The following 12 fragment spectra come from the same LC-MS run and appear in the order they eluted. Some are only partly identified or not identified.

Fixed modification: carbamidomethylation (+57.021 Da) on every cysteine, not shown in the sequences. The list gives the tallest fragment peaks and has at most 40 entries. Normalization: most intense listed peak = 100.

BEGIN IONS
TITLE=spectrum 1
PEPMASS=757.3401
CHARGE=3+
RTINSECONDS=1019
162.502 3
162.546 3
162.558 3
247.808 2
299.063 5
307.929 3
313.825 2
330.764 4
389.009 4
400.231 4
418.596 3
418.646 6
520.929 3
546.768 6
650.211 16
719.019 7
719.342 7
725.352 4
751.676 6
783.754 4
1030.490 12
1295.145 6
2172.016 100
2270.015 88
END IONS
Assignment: not identified

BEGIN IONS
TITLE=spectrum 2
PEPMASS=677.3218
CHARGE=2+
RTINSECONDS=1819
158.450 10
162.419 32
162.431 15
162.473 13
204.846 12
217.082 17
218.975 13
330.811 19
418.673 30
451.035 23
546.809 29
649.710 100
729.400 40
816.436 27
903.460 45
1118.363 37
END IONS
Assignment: SESFSSGGIQQAR
Assignment confidence: very likely, 90%
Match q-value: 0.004
Marked peaks:
729.400	y_7
816.436	y_8
903.460	y_9
217.082	b_2

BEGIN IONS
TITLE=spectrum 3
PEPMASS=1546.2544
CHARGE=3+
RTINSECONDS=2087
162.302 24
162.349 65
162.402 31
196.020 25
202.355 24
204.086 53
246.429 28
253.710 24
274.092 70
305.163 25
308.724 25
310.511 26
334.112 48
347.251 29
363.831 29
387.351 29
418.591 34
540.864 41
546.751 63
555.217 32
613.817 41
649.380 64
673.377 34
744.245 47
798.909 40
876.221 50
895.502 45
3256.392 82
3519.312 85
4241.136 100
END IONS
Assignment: none found

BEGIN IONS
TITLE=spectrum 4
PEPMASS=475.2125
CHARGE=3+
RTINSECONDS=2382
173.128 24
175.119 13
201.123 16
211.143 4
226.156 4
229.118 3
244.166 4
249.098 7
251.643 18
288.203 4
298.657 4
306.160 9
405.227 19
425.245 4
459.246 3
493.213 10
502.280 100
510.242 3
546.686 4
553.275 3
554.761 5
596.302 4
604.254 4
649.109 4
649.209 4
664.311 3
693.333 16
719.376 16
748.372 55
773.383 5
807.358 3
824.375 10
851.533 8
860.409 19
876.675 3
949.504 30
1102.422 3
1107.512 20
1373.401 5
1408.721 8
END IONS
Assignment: SIQHSAS(+79.97)MPVMR
Assignment confidence: very likely, 95%
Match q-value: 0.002
Marked peaks:
175.119	y_1
306.160	y_2
405.227	y_3
502.280	y_4
251.643	y_4++
201.123	b_2
553.275	b_5
773.383	y_7-H3PO4
860.409	y_8-H3PO4
693.333	b_7-H3PO4
824.375	b_8-H3PO4
173.128	a_2

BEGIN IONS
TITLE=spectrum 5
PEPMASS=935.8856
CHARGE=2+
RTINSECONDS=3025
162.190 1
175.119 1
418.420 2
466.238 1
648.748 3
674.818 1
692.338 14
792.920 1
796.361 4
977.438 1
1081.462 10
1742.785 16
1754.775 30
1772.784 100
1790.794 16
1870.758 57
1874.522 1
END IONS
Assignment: YFDRVDESS(+79.97)PEYQR
Assignment confidence: likely, 80%
Other candidates: YFDRVDES(+79.97)SPEYQR (long shot, 10%)
These differ only in where the modification sits.
Marked peaks, assuming the first:
175.119	y_1
466.238	y_3
692.338	y_5
796.361	b_6
977.438	y_8-H3PO4
1081.462	b_9-H3PO4
1870.758	p

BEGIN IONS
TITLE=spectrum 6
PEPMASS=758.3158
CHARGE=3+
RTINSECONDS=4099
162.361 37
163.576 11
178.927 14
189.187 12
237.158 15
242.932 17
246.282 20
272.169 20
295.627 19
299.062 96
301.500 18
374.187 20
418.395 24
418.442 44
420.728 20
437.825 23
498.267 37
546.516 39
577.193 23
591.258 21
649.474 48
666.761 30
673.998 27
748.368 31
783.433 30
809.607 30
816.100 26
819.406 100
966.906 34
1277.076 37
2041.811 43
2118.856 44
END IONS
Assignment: HM(+15.99)SNSDGGPLAY(+79.97)QASYPEPR
Assignment confidence: long shot, 25%
Other candidates: HM(+15.99)S(+79.97)NSDGGPLAYQASYPEPR (long shot, 15%); HM(+15.99)SNS(+79.97)DGGPLAYQASYPEPR (long shot, 15%); something else (toss-up, 45%)
These differ only in where the modification sits.
Marked peaks, assuming the first:
272.169	y_2
498.267	y_4
748.368	y_6
819.406	y_7
2118.856	y_19-NH3

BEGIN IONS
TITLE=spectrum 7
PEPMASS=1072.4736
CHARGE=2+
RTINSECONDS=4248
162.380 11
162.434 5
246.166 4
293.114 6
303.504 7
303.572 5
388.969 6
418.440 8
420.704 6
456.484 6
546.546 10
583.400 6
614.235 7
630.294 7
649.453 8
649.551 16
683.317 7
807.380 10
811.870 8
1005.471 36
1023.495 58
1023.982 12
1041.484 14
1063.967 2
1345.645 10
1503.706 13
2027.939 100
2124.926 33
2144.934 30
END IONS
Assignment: EYLHSAGTIS(+79.97)PTSSLEEDK
Assignment confidence: likely, 75%
Other candidates: EYLHSAGT(+79.97)ISPTSSLEEDK (long shot, 15%)
These differ only in where the modification sits.
Marked peaks, assuming the first:
807.380	y_7
1005.471	y_9
293.114	b_2
630.294	b_5
1345.645	y_13-H3PO4
1503.706	y_15-H3PO4
683.317	b_6-H2O
1041.484	b_10-H3PO4
1023.495	p-H3PO4++
1063.967	p-NH3++

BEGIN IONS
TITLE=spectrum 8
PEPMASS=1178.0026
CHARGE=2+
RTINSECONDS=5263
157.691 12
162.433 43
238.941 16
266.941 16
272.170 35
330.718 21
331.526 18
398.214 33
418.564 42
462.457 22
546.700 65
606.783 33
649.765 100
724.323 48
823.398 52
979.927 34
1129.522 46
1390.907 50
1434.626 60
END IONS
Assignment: TDHGAEIVYQSPDISMDGS(+79.97)PR
Assignment confidence: toss-up, 55%
Other candidates: something else (toss-up, 45%)
Marked peaks:
272.170	y_2
724.323	b_7
823.398	b_8
398.214	y_4-H3PO4
1434.626	y_13-H3PO4

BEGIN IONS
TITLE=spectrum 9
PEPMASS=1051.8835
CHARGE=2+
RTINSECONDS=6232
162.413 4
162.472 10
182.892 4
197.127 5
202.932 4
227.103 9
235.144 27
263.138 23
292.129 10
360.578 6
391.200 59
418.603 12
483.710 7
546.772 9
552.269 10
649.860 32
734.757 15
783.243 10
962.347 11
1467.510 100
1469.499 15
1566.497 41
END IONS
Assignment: VYQFPDCDS(+79.97)DEDEEFK
Assignment confidence: very likely, 85%
Other candidates: something else (long shot, 15%)
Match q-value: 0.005
Marked peaks:
552.269	y_4
783.243	y_12++
263.138	b_2
391.200	b_3
1467.510	y_12-H3PO4
235.144	a_2
292.129	YQ internal

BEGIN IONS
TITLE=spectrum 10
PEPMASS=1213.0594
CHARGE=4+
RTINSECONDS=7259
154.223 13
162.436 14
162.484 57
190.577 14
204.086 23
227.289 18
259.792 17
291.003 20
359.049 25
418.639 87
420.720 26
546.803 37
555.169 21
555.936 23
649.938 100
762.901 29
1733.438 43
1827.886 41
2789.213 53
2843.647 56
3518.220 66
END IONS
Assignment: unknown

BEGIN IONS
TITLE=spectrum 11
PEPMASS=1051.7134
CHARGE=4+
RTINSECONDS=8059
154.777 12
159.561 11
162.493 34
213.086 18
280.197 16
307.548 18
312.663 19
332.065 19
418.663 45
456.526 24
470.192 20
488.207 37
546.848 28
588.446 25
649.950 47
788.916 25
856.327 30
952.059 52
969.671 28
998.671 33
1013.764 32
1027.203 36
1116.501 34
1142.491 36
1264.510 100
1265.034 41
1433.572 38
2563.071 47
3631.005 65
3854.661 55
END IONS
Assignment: unassigned

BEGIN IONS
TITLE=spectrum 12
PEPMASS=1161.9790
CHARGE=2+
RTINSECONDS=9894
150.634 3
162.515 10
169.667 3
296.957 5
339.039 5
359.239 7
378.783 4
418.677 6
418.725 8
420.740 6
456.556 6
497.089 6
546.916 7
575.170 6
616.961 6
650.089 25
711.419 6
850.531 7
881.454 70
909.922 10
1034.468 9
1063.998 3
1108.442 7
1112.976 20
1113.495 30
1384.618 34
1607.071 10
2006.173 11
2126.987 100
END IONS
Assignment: S(+79.97)LGS(+79.97)PSHLSWDDPFYDIAR
Assignment confidence: toss-up, 55%
Other candidates: something else (toss-up, 45%)
Marked peaks:
359.239	y_3
881.454	y_7
1384.618	y_11
909.922	y_15++
1112.976	p-H3PO4++

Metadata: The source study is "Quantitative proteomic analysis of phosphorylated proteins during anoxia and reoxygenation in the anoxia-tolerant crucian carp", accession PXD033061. Sample from Carassius carassius. Brain tissue lysed, acetone-precipitated, reduced, alkylated and trypsin-digested; phosphopeptides enriched on TiO2; nano-LC C18 50 cm, 180 min gradient; Q Exactive data-dependent top-10 HCD, label-free quantitation. Digestion enzyme: trypsin. Spectra from Q Exactive.